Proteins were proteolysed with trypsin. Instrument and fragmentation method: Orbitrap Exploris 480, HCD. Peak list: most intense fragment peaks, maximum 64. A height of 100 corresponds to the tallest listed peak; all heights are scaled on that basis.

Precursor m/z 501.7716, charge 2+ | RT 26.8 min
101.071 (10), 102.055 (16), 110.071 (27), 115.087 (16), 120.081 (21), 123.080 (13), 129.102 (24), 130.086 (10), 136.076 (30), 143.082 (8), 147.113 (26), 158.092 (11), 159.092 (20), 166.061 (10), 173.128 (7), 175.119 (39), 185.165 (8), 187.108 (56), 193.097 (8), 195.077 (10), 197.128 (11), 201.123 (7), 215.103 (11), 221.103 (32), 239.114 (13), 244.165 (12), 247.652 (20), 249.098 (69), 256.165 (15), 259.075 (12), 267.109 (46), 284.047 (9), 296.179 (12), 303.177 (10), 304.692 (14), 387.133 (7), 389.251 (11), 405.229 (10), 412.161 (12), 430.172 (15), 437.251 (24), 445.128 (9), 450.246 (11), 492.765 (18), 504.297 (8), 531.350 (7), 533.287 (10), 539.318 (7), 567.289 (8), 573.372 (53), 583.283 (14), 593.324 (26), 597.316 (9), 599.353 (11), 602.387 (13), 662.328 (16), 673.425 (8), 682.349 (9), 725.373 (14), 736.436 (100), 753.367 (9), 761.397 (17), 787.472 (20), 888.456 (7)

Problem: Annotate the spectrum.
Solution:
m/z 175.12: y1 +R
m/z 389.25: y3 +TL
m/z 573.37: y5 +AL
m/z 736.44: y6 +Y
m/z 437.25: y7^2 +H
m/z 267.11: b2 +EH
m/z 430.17: b3 +Y
m/z 158.09: y1-17
m/z 249.10: b2-18
m/z 412.16: b3-18
m/z 102.06: a1
m/z 239.11: a2
m/z 492.77: precursor-18^2
m/z 110.07: immonium H
m/z 136.08: immonium Y

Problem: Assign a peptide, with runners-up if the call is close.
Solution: EHYALTLR, probability 99%

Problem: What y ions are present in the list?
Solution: y1, y3, y5, y6 and y7.

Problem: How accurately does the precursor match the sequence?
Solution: The theoretical m/z is 501.7720, which gives an error of -0.8 ppm.